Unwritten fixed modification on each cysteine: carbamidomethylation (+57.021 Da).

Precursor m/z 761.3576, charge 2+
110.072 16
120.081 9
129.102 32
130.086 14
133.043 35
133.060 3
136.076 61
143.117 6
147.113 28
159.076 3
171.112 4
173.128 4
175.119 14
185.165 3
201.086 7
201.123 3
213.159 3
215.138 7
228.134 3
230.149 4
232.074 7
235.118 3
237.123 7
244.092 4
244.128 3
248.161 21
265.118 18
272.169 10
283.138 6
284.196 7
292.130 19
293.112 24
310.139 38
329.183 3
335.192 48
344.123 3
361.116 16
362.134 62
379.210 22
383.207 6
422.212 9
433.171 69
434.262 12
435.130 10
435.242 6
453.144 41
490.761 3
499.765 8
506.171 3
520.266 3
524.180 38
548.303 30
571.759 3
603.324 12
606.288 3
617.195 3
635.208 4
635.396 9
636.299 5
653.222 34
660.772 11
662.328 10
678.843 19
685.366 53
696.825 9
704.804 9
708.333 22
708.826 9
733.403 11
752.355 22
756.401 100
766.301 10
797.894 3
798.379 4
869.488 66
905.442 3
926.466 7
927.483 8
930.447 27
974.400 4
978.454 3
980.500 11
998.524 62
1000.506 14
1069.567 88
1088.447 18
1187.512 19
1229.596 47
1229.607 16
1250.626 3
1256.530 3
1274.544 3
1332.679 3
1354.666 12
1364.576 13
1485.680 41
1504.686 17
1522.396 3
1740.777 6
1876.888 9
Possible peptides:
1) [+27.9949]-TYCAEIAHNVSTK [65%]
2) T[+27.9949]YCAEIAHNVSTK [25%]
The peaks do not settle the modification site.
From protein: Large ribosomal subunit protein eL32z (RPL32A, P49211); Protein positions: 92-104; Organism: Arabidopsis thaliana; Measured neutral mass: 1520.701 Da
Marked peaks for the first candidate: 756.40 = y7; 1069.57 = y10; 869.49 = y8; 998.52 = y9; 136.08 = immonium Y; 685.37 = y6; 335.19 = y3; 1229.60 = y11; 453.14 = b3; 524.18 = b4; 133.04 = immonium C(cam); 653.22 = b5; 129.10 = y1-H2O; 548.30 = y5; 147.11 = y1; 293.11 = b2; 752.36 = precursor-H2O++; 248.16 = y2; 1187.51 = b10; 1088.45 = b9; 265.12 = a2; 110.07 = immonium H; 361.12 = internal CAE; 130.09 = y1-NH3; 434.26 = y4; 435.13 = b3-H2O; 766.30 = b6; 422.21 = internal AHNV; 696.83 = y12++; 499.77 = y9++; 232.07 = internal CA; 201.09 = internal AE; 435.24 = y8++; 635.21 = b5-H2O; 974.40 = b8; 230.15 = y2-H2O; 606.29 = y11-H2O++; 506.17 = b4-H2O; 1274.54 = b11; 490.76 = y9-H2O++; 1256.53 = b11-H2O

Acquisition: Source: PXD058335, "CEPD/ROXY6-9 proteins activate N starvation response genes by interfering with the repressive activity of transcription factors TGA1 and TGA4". This sample is of Arabidopsis thaliana origin. Sample conditions: strain: Col-0; material: root; treatment: biotin 150 µM, 1 h; extract: streptavidin pull-down of biotinylated proteins. Peptides were produced with trypsin as the protease. Run on Q Exactive HF. Processing: isotope clusters collapsed and converted to charge 1; other peaks left as measured.